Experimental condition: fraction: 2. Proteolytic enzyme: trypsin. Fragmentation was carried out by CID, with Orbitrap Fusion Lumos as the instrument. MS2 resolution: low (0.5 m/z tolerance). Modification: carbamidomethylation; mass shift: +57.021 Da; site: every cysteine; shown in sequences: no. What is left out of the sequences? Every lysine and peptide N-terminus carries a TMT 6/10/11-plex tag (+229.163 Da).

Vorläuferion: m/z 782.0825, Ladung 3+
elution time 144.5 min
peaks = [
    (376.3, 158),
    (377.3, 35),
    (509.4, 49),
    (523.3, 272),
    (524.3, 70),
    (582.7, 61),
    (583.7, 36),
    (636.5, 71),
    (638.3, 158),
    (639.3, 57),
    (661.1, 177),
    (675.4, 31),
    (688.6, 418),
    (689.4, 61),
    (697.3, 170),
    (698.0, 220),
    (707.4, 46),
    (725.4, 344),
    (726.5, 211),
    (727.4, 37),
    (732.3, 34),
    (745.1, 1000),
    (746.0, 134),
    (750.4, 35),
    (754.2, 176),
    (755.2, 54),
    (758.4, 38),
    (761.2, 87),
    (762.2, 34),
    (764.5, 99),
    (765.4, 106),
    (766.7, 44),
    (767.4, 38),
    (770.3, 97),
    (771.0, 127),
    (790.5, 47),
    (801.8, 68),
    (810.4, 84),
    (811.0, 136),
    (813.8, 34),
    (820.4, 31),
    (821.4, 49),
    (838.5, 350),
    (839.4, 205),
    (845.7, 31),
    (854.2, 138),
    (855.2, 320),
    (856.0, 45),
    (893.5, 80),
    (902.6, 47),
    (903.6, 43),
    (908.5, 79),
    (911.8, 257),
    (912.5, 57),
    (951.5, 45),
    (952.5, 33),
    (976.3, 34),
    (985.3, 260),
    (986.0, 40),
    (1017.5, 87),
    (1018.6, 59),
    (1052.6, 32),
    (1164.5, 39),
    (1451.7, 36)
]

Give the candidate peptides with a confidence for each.
* ECSALGGLFQTIISDM(+15.99)K (confidence 0.99)

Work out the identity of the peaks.
376.3 (y1) | 523.3 (y2) | 638.3 (y3) | 725.4 (y4) | 838.5 (y5) | 951.5 (y6) | 1052.6 (y7) | 790.5 (b5) | 1017.5 (b8) | 509.4 (b8++) | 1164.5 (b9) | 697.3 (b11++) | 754.2 (b12++) | 810.4 (b13++) | 854.2 (b14++) | 911.8 (b15++) | 707.4 (y4-H2O) | 820.4 (y5-H2O) | 821.4 (y5-NH3) | 688.6 (b11-H2O++) | 745.1 (b12-H2O++) | 902.6 (b15-H2O++) | 985.3 (b16++ or y16-NH3++) | 377.3 (y1 iso1) | 524.3 (y2 iso1) | 639.3 (y3 iso1) | 726.5 (y4 iso1) | 839.4 (y5 iso1) | 952.5 (y6 iso1) | 1018.6 (b8 iso1)

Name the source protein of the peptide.
Protein MTSS 1 (MTSS1, O43312), residues 8 to 24.

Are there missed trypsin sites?
No missed cleavages.